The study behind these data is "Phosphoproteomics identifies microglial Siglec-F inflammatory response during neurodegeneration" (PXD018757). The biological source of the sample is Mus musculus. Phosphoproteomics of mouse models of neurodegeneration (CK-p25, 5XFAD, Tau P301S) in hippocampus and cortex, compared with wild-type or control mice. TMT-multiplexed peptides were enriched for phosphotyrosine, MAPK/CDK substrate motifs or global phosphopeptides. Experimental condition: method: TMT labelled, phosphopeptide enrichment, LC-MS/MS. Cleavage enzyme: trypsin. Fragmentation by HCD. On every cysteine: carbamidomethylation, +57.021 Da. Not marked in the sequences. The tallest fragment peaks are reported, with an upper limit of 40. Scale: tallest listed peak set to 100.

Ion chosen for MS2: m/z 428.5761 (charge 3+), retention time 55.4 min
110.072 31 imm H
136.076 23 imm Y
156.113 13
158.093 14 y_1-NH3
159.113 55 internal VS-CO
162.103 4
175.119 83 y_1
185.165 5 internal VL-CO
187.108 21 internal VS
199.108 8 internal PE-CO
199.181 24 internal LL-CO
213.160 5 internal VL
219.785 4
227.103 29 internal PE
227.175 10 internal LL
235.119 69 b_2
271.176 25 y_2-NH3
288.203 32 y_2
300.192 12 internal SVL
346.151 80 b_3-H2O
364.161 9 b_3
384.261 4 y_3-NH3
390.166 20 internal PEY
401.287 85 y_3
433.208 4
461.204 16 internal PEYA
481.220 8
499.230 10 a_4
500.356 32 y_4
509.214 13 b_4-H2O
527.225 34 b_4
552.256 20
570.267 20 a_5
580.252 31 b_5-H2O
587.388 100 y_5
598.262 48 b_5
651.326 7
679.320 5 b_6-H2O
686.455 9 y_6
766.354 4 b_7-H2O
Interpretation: HPEYAVSVLLR (prob. 0.99)
Monoisotopic mass: 1282.7034 Da
Intensity explained: 94%
Bond coverage: 9 of 10
From protein: Albumin (ALB, P02769)